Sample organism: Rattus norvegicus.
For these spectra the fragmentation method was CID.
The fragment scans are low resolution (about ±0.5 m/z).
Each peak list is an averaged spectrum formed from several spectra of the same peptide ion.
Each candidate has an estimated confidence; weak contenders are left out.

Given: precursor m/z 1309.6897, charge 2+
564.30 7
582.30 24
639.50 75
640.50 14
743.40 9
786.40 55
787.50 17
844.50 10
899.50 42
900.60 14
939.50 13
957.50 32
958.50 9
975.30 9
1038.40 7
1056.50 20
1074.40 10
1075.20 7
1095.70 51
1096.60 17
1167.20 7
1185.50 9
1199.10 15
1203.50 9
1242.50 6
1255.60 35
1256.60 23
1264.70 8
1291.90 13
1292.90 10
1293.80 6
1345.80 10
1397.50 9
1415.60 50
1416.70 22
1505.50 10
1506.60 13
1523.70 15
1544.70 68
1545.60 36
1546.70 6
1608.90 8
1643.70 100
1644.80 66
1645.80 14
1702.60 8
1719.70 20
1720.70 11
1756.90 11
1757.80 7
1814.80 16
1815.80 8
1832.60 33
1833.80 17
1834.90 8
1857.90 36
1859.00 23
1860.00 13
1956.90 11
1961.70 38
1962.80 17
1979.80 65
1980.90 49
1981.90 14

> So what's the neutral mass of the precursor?
2617.365 Da, found by subtracting 1.00728 from the m/z and multiplying the difference by 2.

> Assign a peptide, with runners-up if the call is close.
FSSAVGLVTIVEC[Carbamidomethyl]C[Carbamidomethyl]PVLFGPPLAGK
Probability correct: 0.99

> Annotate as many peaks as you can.
m/z 1643.70: y15
m/z 639.50: y7
m/z 1544.70: y14
m/z 1644.80: y15 isotope
m/z 1979.80: b18
m/z 786.40: y8
m/z 1095.70: y11
m/z 1415.60: y13
m/z 1980.90: b18 isotope
m/z 899.50: y9
m/z 1857.90: y17
m/z 1545.60: y14 isotope
m/z 1255.60: y12
m/z 957.50: b10-H2O
m/z 582.30: y6
m/z 1256.60: y12 isotope
m/z 1859.00: y17 isotope
m/z 1416.70: y13 isotope
m/z 1056.50: b11-H2O
m/z 1719.70: b16
m/z 1096.60: y11 isotope
m/z 787.50: y8 isotope
m/z 1814.80: b17-H2O
m/z 1523.70: b14
m/z 640.50: y7 isotope
m/z 900.60: y9 isotope
m/z 1756.90: y16
m/z 1720.70: b16 isotope
m/z 1956.90: y18
m/z 844.50: b9-H2O
m/z 1345.80: b13-H2O
m/z 1074.40: b11
m/z 1185.50: b12-H2O
m/z 743.40: b8-H2O
m/z 958.50: b10-H2O isotope
m/z 1203.50: b12
m/z 975.30: b10
m/z 1815.80: b17-H2O isotope
m/z 564.30: y6-H2O
m/z 1757.80: y16 isotope

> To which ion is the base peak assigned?
The signal at m/z 1643.70 corresponds to y15, namely the last 15 residues (VECCPVLFGPPLAGK), charge 1+.